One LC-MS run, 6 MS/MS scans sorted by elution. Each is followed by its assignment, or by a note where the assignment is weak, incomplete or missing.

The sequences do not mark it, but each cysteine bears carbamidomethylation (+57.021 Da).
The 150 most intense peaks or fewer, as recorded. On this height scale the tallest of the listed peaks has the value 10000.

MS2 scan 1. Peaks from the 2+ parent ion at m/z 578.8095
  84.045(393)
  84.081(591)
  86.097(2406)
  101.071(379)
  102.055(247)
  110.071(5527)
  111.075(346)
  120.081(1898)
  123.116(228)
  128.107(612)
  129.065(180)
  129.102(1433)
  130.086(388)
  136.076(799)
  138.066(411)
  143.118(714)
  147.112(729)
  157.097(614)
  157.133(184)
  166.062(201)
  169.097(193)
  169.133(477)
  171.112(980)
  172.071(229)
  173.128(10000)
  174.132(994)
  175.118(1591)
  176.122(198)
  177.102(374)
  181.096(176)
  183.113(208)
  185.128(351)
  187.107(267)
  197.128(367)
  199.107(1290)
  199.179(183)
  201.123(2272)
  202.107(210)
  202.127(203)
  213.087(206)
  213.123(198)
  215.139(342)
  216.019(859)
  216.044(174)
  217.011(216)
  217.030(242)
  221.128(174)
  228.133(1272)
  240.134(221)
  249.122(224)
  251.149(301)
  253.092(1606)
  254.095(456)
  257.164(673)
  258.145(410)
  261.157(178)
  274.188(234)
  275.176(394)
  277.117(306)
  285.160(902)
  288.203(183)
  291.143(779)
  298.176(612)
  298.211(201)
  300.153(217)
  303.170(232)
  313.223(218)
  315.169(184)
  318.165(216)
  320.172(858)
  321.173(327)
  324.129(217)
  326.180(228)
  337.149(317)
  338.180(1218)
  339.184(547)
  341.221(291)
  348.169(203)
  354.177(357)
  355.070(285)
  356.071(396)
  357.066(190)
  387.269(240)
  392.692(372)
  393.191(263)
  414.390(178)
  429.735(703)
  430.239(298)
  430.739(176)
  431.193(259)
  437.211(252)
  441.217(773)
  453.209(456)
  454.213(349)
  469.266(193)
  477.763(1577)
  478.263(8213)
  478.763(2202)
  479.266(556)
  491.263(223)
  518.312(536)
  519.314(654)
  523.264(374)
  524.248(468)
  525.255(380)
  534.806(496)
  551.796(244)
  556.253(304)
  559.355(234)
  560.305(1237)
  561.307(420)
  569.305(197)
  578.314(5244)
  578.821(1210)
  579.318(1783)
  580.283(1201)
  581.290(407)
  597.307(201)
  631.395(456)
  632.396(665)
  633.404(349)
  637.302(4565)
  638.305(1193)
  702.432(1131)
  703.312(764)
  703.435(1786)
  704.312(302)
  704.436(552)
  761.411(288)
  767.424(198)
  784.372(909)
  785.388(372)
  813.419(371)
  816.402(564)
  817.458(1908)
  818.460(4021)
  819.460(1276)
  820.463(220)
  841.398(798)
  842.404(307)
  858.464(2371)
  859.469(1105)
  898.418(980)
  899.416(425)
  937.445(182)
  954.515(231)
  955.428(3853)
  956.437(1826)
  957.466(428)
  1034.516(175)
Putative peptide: GVALIFN[Deamidated]HER
Certainty: 0.55
Alternatives: something unlisted (0.45)
Measured neutral mass: 1155.604 Da
Explained peaks:
imm(H): 110.07
imm(L/I): 86.10
imm(F): 120.08
y(1): 175.12
a(2): 129.10
b(3): 228.13
y(3): 441.22
y(5): 703.31
b(2): 157.10
y(6): 816.40
imm(E-H2O): 84.05
imm(H) isotope: 111.08
y(4): 556.25
y(5) isotope: 704.31
b(4): 341.22
imm(E): 102.06
a(4): 313.22
y(1) isotope: 176.12

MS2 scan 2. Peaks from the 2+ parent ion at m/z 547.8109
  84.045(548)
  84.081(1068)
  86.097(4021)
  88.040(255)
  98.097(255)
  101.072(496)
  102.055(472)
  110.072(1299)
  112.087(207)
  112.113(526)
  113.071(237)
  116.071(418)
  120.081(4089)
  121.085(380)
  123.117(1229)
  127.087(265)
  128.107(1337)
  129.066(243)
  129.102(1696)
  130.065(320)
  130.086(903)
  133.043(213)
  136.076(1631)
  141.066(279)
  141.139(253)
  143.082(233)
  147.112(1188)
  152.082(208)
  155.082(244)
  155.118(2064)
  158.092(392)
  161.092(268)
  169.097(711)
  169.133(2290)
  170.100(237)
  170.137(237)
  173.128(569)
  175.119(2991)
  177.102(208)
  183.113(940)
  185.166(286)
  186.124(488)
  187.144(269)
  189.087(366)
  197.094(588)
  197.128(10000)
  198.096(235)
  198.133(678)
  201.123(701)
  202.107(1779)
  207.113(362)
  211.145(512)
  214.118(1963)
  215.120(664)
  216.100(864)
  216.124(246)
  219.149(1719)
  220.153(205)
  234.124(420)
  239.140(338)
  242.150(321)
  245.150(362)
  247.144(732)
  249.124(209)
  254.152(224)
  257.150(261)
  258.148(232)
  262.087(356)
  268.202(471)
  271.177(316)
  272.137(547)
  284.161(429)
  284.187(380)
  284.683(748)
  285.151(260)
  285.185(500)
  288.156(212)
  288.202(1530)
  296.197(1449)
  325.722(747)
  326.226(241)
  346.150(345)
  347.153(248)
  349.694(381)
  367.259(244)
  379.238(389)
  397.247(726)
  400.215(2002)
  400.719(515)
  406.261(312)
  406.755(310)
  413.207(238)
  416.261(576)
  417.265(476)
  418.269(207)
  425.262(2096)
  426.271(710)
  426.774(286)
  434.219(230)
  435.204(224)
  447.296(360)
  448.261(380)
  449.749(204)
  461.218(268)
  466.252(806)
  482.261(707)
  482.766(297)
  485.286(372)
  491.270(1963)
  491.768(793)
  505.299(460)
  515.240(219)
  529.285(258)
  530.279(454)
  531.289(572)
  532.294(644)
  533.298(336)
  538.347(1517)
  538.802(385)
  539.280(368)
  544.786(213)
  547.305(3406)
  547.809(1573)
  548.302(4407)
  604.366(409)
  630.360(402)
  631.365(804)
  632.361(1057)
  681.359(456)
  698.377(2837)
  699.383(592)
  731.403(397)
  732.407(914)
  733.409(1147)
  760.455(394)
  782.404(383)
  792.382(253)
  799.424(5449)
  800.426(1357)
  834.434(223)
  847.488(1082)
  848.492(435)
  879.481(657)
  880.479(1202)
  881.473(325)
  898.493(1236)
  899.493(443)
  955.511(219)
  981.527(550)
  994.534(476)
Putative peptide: unknown
Measured neutral mass: 1093.607 Da

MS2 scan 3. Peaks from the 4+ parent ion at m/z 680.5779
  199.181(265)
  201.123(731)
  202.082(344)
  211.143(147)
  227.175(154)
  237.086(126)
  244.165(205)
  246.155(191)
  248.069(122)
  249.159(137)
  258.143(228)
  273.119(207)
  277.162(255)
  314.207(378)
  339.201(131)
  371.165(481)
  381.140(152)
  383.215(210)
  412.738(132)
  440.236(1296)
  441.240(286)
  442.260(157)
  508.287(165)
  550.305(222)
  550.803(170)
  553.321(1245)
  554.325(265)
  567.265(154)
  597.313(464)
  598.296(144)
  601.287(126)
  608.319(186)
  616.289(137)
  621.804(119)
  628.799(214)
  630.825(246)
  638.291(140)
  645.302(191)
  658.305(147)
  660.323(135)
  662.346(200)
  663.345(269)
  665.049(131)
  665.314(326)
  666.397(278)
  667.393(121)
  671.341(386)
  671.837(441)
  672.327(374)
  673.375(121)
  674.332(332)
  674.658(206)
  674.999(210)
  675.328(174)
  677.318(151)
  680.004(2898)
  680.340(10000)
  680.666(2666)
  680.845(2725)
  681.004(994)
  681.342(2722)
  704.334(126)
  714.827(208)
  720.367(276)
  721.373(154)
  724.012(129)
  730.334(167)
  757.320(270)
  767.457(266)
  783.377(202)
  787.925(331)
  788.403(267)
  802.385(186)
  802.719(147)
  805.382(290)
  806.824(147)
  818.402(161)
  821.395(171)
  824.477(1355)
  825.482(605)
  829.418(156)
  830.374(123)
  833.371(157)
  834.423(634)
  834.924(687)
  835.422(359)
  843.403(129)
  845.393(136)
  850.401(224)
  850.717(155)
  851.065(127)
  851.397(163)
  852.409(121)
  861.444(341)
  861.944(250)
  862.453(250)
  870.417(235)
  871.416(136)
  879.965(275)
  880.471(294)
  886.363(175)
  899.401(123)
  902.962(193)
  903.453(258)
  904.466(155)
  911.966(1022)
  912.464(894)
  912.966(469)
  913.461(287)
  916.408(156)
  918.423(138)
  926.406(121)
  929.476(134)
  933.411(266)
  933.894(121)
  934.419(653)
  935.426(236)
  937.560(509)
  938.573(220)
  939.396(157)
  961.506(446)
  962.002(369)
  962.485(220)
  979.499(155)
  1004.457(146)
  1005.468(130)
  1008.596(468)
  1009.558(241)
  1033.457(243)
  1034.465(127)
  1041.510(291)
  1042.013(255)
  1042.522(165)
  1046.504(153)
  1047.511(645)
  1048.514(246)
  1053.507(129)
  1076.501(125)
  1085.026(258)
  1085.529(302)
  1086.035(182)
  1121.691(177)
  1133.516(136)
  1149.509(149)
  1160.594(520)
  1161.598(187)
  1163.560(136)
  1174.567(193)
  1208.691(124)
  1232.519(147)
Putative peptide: AVSGGYSCVTM[Dioxidation]GGDHSLAIGTIIGHAR
Certainty: 0.85
Alternatives: something unlisted (0.15)
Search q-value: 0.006
Protein: Arginase-2, mitochondrial (Arg2, O08691)
Measured neutral mass: 2718.282 Da
Explained peaks:
y(8): 824.48
y(4): 440.24
y(5): 553.32
y(8) isotope: 825.48
y(9): 937.56
y(10): 1008.60
internal-SGG: 202.08
y(16)++: 787.93
y(4) isotope: 441.24
y(6): 666.40
y(7): 767.46
y(5) isotope: 554.33
y(5)++: 277.16
b(3): 258.14
y(25)+++: 850.40
y(3): 383.22
y(22)+++: 783.38
y(22)++: 1174.57
y(2): 246.16
y(23)+++: 802.39
y(11): 1121.69
y(24)+++: 821.40
y(23)+++ isotope: 802.72
y(8)++: 412.74

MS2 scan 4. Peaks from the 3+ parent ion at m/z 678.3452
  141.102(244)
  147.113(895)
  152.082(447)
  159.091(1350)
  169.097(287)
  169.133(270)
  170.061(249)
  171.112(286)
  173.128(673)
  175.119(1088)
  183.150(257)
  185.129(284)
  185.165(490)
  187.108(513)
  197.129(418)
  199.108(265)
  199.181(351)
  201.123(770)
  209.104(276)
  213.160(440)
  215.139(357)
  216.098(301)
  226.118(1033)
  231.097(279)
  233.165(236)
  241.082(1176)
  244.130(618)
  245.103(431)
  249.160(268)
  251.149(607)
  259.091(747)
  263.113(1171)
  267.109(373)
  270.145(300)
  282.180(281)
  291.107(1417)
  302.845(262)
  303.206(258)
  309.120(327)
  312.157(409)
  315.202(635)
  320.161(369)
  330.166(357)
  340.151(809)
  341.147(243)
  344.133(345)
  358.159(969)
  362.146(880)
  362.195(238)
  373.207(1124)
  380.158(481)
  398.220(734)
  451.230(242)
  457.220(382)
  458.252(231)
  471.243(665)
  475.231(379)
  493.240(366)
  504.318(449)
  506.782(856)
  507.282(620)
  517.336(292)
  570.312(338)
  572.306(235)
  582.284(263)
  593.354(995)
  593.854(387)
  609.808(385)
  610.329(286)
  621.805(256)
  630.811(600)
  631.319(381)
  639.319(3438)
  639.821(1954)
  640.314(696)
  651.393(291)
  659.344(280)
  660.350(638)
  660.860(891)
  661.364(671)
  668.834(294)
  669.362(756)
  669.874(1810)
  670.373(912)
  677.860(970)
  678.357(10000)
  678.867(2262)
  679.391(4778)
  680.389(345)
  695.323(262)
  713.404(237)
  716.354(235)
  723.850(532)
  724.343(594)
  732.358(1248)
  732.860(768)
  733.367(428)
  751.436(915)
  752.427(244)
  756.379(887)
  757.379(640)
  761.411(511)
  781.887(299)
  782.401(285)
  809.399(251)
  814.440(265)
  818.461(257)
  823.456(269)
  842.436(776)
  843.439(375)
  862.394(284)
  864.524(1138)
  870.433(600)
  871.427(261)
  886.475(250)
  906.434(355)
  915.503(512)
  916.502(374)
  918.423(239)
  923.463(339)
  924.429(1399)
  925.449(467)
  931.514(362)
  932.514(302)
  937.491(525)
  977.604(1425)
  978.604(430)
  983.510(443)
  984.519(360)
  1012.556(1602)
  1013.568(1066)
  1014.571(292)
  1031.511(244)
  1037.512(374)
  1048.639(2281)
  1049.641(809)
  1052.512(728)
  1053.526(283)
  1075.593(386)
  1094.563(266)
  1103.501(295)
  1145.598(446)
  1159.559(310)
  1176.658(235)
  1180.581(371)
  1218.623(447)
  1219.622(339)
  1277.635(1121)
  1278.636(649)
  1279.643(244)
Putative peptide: [Acetyl]-DTVIVWPQDNGLNHVQR
Certainty: 0.60
Alternatives: something unlisted (0.40)
Measured neutral mass: 2032.014 Da
Explained peaks:
y(11)++: 639.32
y(11)++ isotope: 639.82
imm(W): 159.09
y(12)++: 732.36
b(2)-H2O: 241.08
y(11): 1277.64
y(1): 175.12
b(3): 358.16
b(6): 756.38
b(3)-H2O: 340.15
y(12)++ isotope: 732.86
b(2): 259.09
y(9): 1052.51
b(4): 471.24
y(11) isotope: 1278.64
b(6) isotope: 757.38
y(11)-NH3++: 630.81
y(12)-NH3++: 723.85
y(8): 937.49
y(12)++ 2nd isotope: 733.37
y(10): 1180.58
a(3): 330.17
b(5): 570.31
y(13)++: 781.89
a(2): 231.10
y(7): 823.46
y(10)-NH3++: 582.28
y(11) 2nd isotope: 1279.64
internal-PQD: 341.15

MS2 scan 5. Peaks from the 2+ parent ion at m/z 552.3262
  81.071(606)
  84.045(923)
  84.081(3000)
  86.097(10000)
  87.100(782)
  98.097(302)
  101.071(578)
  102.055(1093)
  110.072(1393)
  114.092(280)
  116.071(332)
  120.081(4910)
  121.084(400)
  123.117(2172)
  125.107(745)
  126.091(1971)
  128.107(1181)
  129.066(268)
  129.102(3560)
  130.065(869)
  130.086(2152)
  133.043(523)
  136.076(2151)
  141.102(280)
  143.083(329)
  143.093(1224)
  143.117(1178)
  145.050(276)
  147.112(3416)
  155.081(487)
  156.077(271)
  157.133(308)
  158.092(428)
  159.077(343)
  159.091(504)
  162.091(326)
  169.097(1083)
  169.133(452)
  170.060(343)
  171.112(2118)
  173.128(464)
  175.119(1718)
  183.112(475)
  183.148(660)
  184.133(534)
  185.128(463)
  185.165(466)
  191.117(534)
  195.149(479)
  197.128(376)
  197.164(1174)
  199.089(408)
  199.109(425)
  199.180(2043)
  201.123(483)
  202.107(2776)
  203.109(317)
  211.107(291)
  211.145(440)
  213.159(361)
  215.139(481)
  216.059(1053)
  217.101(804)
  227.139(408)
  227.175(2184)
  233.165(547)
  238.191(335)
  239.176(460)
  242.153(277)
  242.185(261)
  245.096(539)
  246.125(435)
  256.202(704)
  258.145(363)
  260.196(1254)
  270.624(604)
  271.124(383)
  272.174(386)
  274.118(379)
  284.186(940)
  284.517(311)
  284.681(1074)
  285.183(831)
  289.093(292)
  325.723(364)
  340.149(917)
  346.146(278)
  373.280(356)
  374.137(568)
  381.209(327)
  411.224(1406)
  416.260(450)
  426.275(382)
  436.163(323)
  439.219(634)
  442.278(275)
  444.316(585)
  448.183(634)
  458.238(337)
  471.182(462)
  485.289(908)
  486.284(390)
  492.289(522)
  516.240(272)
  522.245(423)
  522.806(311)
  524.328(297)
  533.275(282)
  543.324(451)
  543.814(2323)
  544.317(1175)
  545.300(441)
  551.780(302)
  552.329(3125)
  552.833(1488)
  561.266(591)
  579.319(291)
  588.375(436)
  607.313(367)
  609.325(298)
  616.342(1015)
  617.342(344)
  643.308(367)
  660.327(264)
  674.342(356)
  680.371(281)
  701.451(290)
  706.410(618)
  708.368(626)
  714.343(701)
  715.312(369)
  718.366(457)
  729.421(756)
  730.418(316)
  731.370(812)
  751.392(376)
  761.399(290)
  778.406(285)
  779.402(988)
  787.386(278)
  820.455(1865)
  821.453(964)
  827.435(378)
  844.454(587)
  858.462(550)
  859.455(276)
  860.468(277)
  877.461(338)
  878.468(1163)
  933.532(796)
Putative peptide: [Acetyl]-KINFDALLK
Certainty: 0.90
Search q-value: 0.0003
Protein: Bax inhibitor 1 (Tmbim6, Q9D2C7)
Measured neutral mass: 1102.638 Da
Explained peaks:
imm(L/I): 86.10
imm(F): 120.08
y(1)-H2O: 129.10
y(1): 147.11
parent++: 552.33
imm(K-NH3): 84.08
parent-NH3++: 543.81
y(1)-NH3: 130.09
b(1): 171.11
y(7): 820.46
parent++ isotope: 552.83
y(2): 260.20
a(1): 143.12
parent-NH3++ isotope: 544.32
y(7) isotope: 821.45
b(6): 731.37
y(8): 933.53
imm(L/I) isotope: 87.10
a(2): 256.20
b(6)-NH3: 714.34
internal-NFDA: 448.18
y(6): 706.41
b(7): 844.45
y(4): 444.32
parent-H2O++: 543.32
imm(F) isotope: 121.08
b(7)-NH3: 827.44
b(5)-NH3: 643.31
y(3): 373.28
b(3)-NH3: 381.21
b(5): 660.33
y(2)-H2O: 242.19

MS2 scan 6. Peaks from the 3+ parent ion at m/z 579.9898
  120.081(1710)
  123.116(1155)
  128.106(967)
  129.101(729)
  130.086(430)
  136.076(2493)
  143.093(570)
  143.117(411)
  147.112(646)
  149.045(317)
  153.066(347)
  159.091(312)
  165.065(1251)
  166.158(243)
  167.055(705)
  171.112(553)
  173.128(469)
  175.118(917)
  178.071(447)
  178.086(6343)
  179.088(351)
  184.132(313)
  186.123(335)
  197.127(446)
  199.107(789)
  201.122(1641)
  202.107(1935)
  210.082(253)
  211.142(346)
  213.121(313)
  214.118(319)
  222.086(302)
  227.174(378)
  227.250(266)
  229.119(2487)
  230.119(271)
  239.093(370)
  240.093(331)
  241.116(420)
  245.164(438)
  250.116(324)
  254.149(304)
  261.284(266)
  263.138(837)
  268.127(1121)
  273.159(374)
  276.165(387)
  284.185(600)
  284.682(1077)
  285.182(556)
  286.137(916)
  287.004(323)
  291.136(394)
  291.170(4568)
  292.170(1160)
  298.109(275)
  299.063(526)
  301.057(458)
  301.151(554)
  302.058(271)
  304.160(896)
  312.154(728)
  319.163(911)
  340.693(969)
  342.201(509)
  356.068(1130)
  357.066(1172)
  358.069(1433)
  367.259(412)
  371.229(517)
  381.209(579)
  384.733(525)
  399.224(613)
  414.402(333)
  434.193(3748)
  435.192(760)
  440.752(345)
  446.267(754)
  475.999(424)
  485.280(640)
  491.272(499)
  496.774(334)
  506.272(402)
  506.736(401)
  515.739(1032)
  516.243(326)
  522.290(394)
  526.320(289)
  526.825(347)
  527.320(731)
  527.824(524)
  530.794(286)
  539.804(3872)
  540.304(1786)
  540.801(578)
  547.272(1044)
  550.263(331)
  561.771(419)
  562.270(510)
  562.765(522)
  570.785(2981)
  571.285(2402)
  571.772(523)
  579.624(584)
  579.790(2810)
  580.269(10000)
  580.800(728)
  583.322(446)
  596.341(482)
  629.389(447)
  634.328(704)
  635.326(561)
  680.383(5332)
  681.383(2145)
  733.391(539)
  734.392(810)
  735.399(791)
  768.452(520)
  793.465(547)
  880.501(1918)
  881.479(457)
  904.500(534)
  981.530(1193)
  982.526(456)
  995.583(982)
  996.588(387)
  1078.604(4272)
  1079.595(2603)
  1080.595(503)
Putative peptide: [Acetyl]-YIDLLPTSLPHAVTR
Certainty: 0.85
Alternatives: something unlisted (0.15)
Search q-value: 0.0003
Measured neutral mass: 1736.948 Da
Explained peaks:
a(1): 178.09
y(6): 680.38
a(2): 291.17
y(10): 1078.60
y(10)++: 539.80
b(3): 434.19
imm(Y): 136.08
internal-ID: 229.12
y(6) isotope: 681.38
y(8): 880.50
y(10)++ isotope: 540.30
internal-SL: 201.12
y(9): 981.53
a(2) isotope: 292.17
internal-PTS-H2O: 268.13
b(4): 547.27
y(6)++: 340.69
y(1): 175.12
internal-PTS: 286.14
b(2): 319.16
internal-PT: 199.11
b(3) isotope: 435.19
y(4): 446.27
internal-LPTS: 399.22
y(10)++ 2nd isotope: 540.80
b(2)-H2O: 301.15
internal-AV: 171.11
y(7): 793.47
internal-IDL: 342.20
y(9)++: 491.27
y(11)++: 596.34
internal-SL-CO: 173.13
y(9) isotope: 982.53
y(5): 583.32
internal-AV-CO: 143.12
internal-PHAVT: 506.27
y(2): 276.17
internal-LL: 227.17
a(1) isotope: 179.09
internal-LP: 211.14
y(8)++: 440.75
y(10)-H2O++: 530.79

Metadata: The specimen is from Mus musculus. Sample conditions: strain: C57BL/6; material: jejunum enterocytes. The protease here was trypsin. Fragmentation was done with HCD.